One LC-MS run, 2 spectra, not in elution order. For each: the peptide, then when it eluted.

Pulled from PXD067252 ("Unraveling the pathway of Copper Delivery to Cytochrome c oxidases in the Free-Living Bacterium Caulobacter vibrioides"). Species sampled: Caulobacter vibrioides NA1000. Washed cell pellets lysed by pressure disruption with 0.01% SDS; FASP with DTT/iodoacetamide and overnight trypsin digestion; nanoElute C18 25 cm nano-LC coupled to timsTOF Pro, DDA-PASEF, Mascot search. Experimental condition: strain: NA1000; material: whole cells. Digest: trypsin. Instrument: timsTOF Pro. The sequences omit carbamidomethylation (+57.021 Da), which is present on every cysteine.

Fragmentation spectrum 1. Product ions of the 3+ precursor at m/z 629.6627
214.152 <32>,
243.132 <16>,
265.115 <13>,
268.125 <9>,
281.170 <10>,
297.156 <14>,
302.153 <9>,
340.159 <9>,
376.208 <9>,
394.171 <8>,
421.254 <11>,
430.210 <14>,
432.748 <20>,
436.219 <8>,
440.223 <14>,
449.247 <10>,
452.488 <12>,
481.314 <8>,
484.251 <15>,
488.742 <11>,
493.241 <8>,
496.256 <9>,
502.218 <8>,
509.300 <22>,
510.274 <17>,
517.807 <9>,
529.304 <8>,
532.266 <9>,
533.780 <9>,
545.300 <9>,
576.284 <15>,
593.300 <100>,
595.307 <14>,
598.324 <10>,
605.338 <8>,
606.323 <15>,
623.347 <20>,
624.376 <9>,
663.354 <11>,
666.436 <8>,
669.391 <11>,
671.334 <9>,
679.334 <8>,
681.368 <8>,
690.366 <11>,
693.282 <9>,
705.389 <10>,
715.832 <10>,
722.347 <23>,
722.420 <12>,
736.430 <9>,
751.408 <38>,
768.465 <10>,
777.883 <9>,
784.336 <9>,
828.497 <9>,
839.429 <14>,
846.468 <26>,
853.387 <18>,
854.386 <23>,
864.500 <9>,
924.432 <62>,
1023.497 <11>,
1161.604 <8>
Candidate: QIPAVNGALVAMEPYTGR, 99%
Peak annotations:
214.152 <32> [a2],
243.132 <16> [n/a],
265.115 <13> [n/a],
268.125 <9> [n/a],
281.170 <10> [n/a],
297.156 <14> [y5++],
302.153 <9> [int. VAM],
340.159 <9> [n/a],
376.208 <9> [n/a],
394.171 <8> [n/a],
421.254 <11> [n/a],
430.210 <14> [n/a],
432.748 <20> [n/a],
436.219 <8> [n/a],
440.223 <14> [n/a],
449.247 <10> [n/a],
452.488 <12> [n/a],
481.314 <8> [a5],
484.251 <15> [n/a],
488.742 <11> [n/a],
493.241 <8> [n/a],
496.256 <9> [y4],
502.218 <8> [n/a],
509.300 <22> [b5],
510.274 <17> [n/a],
517.807 <9> [n/a],
529.304 <8> [n/a],
532.266 <9> [n/a],
533.780 <9> [n/a],
545.300 <9> [n/a],
576.284 <15> [y5-NH3],
593.300 <100> [y5],
595.307 <14> [y11-H2O++],
598.324 <10> [n/a],
605.338 <8> [b6-H2O],
606.323 <15> [b6-NH3],
623.347 <20> [b6],
624.376 <9> [n/a],
663.354 <11> [b7-NH3],
666.436 <8> [n/a],
669.391 <11> [n/a],
671.334 <9> [n/a],
679.334 <8> [n/a],
681.368 <8> [n/a],
690.366 <11> [n/a],
693.282 <9> [n/a],
705.389 <10> [n/a],
715.832 <10> [n/a],
722.347 <23> [y6],
722.420 <12> [n/a],
736.430 <9> [n/a],
751.408 <38> [b8],
768.465 <10> [n/a],
777.883 <9> [n/a],
784.336 <9> [n/a],
828.497 <9> [n/a],
839.429 <14> [n/a],
846.468 <26> [b9-H2O],
853.387 <18> [y7],
854.386 <23> [n/a],
864.500 <9> [b9],
924.432 <62> [y8],
1023.497 <11> [y9],
1161.604 <8> [n/a]
RT: 41.0 min

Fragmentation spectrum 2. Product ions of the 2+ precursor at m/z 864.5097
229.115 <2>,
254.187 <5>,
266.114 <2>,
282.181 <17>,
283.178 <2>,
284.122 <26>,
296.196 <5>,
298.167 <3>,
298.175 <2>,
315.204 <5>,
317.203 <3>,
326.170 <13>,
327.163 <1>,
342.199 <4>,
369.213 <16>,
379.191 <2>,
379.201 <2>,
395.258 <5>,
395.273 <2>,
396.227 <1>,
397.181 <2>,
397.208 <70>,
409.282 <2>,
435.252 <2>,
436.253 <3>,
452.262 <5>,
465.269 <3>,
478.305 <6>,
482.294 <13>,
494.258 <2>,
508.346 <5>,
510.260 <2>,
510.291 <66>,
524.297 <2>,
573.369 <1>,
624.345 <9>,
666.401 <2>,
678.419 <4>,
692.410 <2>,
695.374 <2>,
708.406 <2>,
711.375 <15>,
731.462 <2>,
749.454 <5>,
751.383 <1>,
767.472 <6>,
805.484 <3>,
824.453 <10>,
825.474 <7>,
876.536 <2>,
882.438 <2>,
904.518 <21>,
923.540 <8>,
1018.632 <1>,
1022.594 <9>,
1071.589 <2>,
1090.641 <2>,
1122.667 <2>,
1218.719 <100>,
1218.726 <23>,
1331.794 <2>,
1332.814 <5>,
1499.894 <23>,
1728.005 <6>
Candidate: IDPAIPVVVLSTAHPAK, 99%
Peak annotations:
229.115 <2> [b2],
254.187 <5> [n/a],
266.114 <2> [n/a],
282.181 <17> [int. PAI],
283.178 <2> [n/a],
284.122 <26> [int. DPA],
296.196 <5> [int. PVV],
298.167 <3> [n/a],
298.175 <2> [a3],
315.204 <5> [y3],
317.203 <3> [n/a],
326.170 <13> [b3],
327.163 <1> [n/a],
342.199 <4> [n/a],
369.213 <16> [a4],
379.191 <2> [n/a],
379.201 <2> [b4-H2O],
395.258 <5> [n/a],
395.273 <2> [n/a],
396.227 <1> [n/a],
397.181 <2> [int. STAH],
397.208 <70> [b4],
409.282 <2> [int. IPVV],
435.252 <2> [n/a],
436.253 <3> [n/a],
452.262 <5> [y4],
465.269 <3> [n/a],
478.305 <6> [int. PAIPV],
482.294 <13> [a5],
494.258 <2> [n/a],
508.346 <5> [int. PVVVL],
510.260 <2> [n/a],
510.291 <66> [b5],
524.297 <2> [n/a],
573.369 <1> [n/a],
624.345 <9> [y6],
666.401 <2> [y13++],
678.419 <4> [n/a],
692.410 <2> [n/a],
695.374 <2> [n/a],
708.406 <2> [n/a],
711.375 <15> [y7],
731.462 <2> [n/a],
749.454 <5> [n/a],
751.383 <1> [n/a],
767.472 <6> [n/a],
805.484 <3> [b8],
824.453 <10> [y8],
825.474 <7> [n/a],
876.536 <2> [n/a],
882.438 <2> [n/a],
904.518 <21> [n/a],
923.540 <8> [y9],
1018.632 <1> [n/a],
1022.594 <9> [y10],
1071.589 <2> [n/a],
1090.641 <2> [n/a],
1122.667 <2> [n/a],
1218.719 <100> [y12],
1218.726 <23> [n/a],
1331.794 <2> [y13],
1332.814 <5> [n/a],
1499.894 <23> [y15],
1728.005 <6> [parent]
RT: 39.8 min